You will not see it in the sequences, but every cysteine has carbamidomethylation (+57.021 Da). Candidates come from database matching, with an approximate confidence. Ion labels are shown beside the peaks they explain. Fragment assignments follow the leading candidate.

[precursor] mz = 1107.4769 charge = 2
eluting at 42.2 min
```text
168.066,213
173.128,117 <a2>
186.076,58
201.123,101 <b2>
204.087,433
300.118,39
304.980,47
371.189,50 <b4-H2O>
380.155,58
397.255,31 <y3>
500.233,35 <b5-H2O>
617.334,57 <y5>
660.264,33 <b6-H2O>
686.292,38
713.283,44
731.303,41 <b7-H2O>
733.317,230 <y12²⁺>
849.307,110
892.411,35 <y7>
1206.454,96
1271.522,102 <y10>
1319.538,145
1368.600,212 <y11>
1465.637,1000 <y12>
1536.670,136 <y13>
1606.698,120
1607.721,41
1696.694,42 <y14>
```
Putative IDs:
1. TVTSECAPPSYECDGYHLK	very strong, 99%
Modified residues: only the fixed ones; Molecular formula: C94H140N24O34S2; Explained intensity: 61%; Neutral mass: 2212.939 Da; Termini: one end was not made by the enzyme

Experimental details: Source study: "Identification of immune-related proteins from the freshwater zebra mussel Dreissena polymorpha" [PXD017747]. Sample from Dreissena polymorpha. Proteolytic enzyme: trypsin. The experiment used Q Exactive HF as its mass spectrometer.